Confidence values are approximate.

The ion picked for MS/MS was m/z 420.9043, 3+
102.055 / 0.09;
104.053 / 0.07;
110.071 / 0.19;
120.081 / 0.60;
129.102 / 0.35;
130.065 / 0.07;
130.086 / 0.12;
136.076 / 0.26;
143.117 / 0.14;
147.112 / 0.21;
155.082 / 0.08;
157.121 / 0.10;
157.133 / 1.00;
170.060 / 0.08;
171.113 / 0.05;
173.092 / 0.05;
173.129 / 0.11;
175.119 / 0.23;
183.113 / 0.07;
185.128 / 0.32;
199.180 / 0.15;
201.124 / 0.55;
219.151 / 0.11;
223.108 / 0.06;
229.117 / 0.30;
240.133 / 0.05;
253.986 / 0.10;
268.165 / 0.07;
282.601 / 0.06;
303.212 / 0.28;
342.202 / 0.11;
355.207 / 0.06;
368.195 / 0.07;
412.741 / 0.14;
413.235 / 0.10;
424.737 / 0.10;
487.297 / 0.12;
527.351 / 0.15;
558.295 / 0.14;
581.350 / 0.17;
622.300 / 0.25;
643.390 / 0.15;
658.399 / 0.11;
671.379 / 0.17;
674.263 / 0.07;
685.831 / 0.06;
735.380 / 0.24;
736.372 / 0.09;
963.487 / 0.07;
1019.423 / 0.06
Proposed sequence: AIIDILGM(+15.99)DKR
Match confidence: 0.99
Alternatives: none
Modifications: oxidation on M8; Chemical formula: C54H97N15O17S; Precursor mass error: +0.2 ppm; Bond coverage: 7 of 10; Precursor neutral mass: 1259.691 Da; Residues whose order the peaks leave open: A1-I2, G7-D9
Fragment assignments: a2 = 157.13, b2 = 185.13, y2 = 303.21, y5 = 622.30, y6 = 735.38, y1 = 175.12, y6-CH4SO = 671.38, y5-CH4SO = 558.30, int IID = 342.20, b4 = 413.24, y7^2 = 424.74, y8 = 963.49, y6^2 = 368.20, imm. M = 104.05

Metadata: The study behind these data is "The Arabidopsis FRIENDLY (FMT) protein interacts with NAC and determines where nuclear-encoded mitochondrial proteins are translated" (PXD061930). The sample was obtained from Arabidopsis thaliana. The proteins underwent trypsin digestion. Recorded on Q Exactive Plus.